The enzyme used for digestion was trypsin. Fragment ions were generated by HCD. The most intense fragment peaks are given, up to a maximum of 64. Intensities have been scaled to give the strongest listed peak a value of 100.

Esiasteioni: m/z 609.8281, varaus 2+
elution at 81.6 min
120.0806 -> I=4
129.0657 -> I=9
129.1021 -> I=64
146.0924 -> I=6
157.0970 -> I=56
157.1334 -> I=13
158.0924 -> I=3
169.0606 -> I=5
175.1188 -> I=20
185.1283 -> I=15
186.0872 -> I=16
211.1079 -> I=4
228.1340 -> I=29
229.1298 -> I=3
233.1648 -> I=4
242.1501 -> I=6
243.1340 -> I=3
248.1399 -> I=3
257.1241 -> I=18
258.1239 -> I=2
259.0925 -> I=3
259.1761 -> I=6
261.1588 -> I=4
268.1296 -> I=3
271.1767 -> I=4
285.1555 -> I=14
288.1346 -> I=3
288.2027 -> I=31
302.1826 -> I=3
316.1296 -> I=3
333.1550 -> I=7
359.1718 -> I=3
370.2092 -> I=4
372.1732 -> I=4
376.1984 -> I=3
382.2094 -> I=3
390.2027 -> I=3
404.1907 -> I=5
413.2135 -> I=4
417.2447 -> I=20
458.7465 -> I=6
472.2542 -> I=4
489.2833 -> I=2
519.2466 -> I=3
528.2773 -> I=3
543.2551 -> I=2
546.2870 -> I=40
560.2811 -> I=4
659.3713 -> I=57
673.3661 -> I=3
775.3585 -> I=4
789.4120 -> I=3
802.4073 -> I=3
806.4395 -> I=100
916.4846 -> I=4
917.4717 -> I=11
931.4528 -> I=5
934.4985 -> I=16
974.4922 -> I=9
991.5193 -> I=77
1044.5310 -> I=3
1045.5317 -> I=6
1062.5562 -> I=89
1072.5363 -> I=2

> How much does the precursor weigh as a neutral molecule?
1217.642 Da, which is the difference m/z − 1.00728 multiplied by 2.

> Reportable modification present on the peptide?
Yes. Modification entry: carbamylation on the N-terminus.

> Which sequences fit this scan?
1. [+43.0058]-LAGQFLEELR, 99%

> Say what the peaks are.
120.08 F immonium | 129.07 AG internal | 129.10 a1 | 157.10 b1 | 158.09 y1-NH3 | 175.12 y1 | 186.09 GQ internal | 228.13 b2 | 233.16 FL-CO internal | 243.13 LE internal | 257.12 AGQ internal | 259.09 EE internal | 261.16 FL internal | 271.18 y2-NH3 | 285.16 b3 | 288.20 y2 | 333.16 GQF internal | 372.17 LEE internal | 390.20 FLE internal | 404.19 AGQF internal | 413.21 b4 | 417.24 y3 | 458.75 y7-H2O^2 | 519.25 FLEE internal | 528.28 y4-H2O | 543.26 b5-NH3 | 546.29 y4 | 560.28 b5 | 659.37 y5 | 673.37 b6 | 789.41 y6-NH3 | 802.41 b7 | 806.44 y6 | 916.48 y7-H2O | 917.47 y7-NH3 | 931.45 b8 | 934.50 y7 | 974.49 y8-NH3 | 991.52 y8 | 1044.53 b9 | 1045.53 y9-NH3 | 1062.56 y9

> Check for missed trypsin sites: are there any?
The peptide contains none.

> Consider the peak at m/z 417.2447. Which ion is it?
The ion observed at m/z 417.2447 is y3. It represents the last 3 residues (ELR), charge 1+.